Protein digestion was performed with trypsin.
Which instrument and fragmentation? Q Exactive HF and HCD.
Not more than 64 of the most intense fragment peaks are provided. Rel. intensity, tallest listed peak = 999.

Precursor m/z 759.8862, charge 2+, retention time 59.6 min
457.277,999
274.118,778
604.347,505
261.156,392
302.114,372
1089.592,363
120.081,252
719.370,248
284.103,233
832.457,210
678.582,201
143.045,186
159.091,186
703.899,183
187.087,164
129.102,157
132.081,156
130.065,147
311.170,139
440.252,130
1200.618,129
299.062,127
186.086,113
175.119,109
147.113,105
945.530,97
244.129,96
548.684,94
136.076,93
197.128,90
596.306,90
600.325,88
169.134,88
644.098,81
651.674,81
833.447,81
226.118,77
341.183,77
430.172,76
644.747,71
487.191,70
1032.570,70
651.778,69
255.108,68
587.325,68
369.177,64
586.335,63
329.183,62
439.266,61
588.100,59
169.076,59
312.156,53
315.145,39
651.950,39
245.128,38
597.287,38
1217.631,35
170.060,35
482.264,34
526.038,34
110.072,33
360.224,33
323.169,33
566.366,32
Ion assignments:
147.113  y1
261.156  y2
360.224  y3
457.277  y4
604.347  y5
719.370  y6
832.457  y7
1032.570  y9
1089.592  y10
302.114  b2
430.172  b3
487.191  b4
129.102  y1-18
244.129  y2-17
439.266  y4-18
440.252  y4-17
587.325  y5-17
1200.618  y11-17
600.325  y11-18^2
284.103  b2-18
274.118  a2
169.134  internal-PV-28
186.086  internal-QG
197.128  internal-PV
245.128  internal-FP
311.170  internal-PVN
315.145  internal-WQ
120.081  F immonium
159.091  W immonium
Best candidate: DWQGSLLDFPVNK - 99%
PTMs: none
Calculated mass: 1517.7514 Da
Mass error: +4.2 ppm
Matched intensity: 68%
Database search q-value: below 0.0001